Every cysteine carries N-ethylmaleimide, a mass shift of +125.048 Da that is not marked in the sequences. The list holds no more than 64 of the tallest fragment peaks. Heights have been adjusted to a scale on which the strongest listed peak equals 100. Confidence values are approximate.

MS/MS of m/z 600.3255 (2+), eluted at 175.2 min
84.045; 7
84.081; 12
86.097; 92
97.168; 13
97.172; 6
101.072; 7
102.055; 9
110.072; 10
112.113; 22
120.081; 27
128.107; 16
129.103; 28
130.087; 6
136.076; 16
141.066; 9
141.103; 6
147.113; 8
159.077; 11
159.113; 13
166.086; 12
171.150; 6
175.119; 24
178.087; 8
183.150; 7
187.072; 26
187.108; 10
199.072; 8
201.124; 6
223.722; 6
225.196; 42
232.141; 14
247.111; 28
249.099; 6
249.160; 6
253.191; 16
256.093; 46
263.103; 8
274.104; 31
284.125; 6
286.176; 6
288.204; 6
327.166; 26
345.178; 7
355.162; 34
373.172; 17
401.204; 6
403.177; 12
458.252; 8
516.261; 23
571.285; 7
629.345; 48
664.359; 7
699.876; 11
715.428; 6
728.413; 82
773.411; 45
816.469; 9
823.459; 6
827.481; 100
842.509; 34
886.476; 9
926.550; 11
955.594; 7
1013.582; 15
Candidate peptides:
* ADSVVVLLCR (0.99)
Modified residues: only the fixed ones
Formula: C52H90N14O16S
Precursor error: -1.3 ppm
Intensity explained: 52%
Backbone bonds with an ion: 8 of 9
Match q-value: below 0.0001
Protein match: Regulator of nonsense transcripts 1 homolog (Upf1, Q9VYS3)
Protein's organism: Drosophila melanogaster
Order not shown by the fragments: A1-D2
Identified fragments: 86.097 -> Imm-L/I; 159.077 -> a(2); 159.113 -> internal SV-CO; 175.119 -> y(1); 187.072 -> b(2); 187.108 -> internal SV; 256.093 -> b(3)-H2O; 274.104 -> b(3); 286.176 -> internal SVV; 345.178 -> a(4); 355.162 -> b(4)-H2O; 373.172 -> b(4); 401.204 -> internal DSVV; 403.177 -> y(2); 516.261 -> y(3); 629.345 -> y(4); 728.413 -> y(5); 827.481 -> y(6); 926.550 -> y(7); 1013.582 -> y(8)

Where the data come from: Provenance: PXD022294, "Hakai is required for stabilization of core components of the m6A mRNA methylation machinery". The sample was obtained from Drosophila melanogaster. The sample: strain: S2R+; material: cells; genotype: control knockdown (lacZ dsRNA). The enzyme used for digestion was trypsin. Spectra were recorded on Q Exactive Plus using HCD fragmentation.